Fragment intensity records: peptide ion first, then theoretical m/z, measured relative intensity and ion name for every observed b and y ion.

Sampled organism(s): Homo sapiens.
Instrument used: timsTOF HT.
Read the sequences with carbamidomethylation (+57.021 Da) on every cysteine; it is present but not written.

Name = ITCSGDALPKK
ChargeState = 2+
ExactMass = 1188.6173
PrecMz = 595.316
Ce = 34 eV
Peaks
ion at 275.208, 36 = y2
ion at 372.261, 67 = y3
ion at 485.345, 50 = y4
ion at 556.382, 55 = y5
ion at 634.250, 20 = b6
ion at 671.409, 33 = y6
ion at 705.287, 58 = b7
ion at 728.430, 39 = y7
ion at 815.462, 42 = y8
ion at 975.493, 100 = y9
ion at 1076.541, 52 = y10

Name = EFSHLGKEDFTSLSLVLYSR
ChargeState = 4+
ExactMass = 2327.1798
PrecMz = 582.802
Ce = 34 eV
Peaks
ion at 262.151, 59 = y2
ion at 277.118, 52 = b2
ion at 336.161, 95 = b6++
ion at 425.214, 81 = y3
ion at 501.209, 41 = b4
ion at 538.298, 99 = y4
ion at 595.777, 100 = b10++
ion at 614.293, 56 = b5
ion at 637.367, 32 = y5
ion at 646.301, 31 = b11++
ion at 671.315, 64 = b6
ion at 689.817, 93 = b12++
ion at 750.451, 60 = y6
ion at 789.875, 55 = b14++
ion at 837.483, 59 = y7
ion at 1043.479, 58 = b9
ion at 1190.548, 58 = b10
ion at 1378.627, 44 = b12

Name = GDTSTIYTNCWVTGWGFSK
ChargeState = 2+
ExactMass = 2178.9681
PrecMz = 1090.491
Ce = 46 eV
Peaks
ion at 438.235, 100 = y4
ion at 462.183, 47 = b5
ion at 575.267, 66 = b6
ion at 681.336, 61 = y6
ion at 782.383, 57 = y7
ion at 1067.531, 42 = y9
ion at 1341.604, 72 = y11
ion at 1605.715, 48 = y13

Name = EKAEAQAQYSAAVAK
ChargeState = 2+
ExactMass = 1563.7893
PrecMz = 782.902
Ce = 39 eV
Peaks
ion at 329.182, 49 = b3
ion at 388.255, 35 = y4
ion at 458.225, 66 = b4
ion at 459.293, 53 = y5
ion at 837.446, 100 = y8
ion at 856.416, 66 = b8
ion at 908.484, 48 = y9
ion at 1036.542, 57 = y10
ion at 1107.579, 48 = y11
ion at 1236.622, 35 = y12
ion at 1248.585, 32 = b12
ion at 1307.659, 45 = y13
ion at 1347.654, 35 = b13

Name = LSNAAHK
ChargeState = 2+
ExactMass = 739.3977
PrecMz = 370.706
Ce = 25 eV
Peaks
ion at 284.172, 27 = y2
ion at 355.209, 36 = y3
ion at 426.246, 33 = y4
ion at 540.289, 85 = y5
ion at 627.321, 100 = y6

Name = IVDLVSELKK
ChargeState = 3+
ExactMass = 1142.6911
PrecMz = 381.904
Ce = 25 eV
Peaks
ion at 328.187, 51 = b3
ion at 388.292, 64 = y3
ion at 441.271, 85 = b4
ion at 517.334, 100 = y4
ion at 604.366, 75 = y5
ion at 703.435, 97 = y6
ion at 816.519, 67 = y7
ion at 931.546, 87 = y8

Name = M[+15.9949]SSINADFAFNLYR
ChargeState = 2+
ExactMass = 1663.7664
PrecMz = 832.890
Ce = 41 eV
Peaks
ion at 322.107, 56 = b3
ion at 338.182, 80 = y2
ion at 435.191, 100 = b4
ion at 549.234, 41 = b5
ion at 565.309, 66 = y4
ion at 620.271, 56 = b6
ion at 712.378, 77 = y5
ion at 783.415, 68 = y6
ion at 930.483, 50 = y7
ion at 1045.510, 100 = y8
ion at 1116.547, 68 = y9
ion at 1230.590, 95 = y10
ion at 1343.674, 27 = y11
ion at 1430.706, 35 = y12

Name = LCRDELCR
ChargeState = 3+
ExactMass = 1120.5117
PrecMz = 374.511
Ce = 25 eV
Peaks
ion at 274.122, 20 = b2
ion at 335.150, 13 = y2
ion at 424.706, 36 = y6++
ion at 448.234, 15 = y3
ion at 504.721, 100 = y7++
ion at 545.250, 6 = b4
ion at 577.276, 9 = y4
ion at 674.293, 28 = b5
ion at 692.303, 11 = y5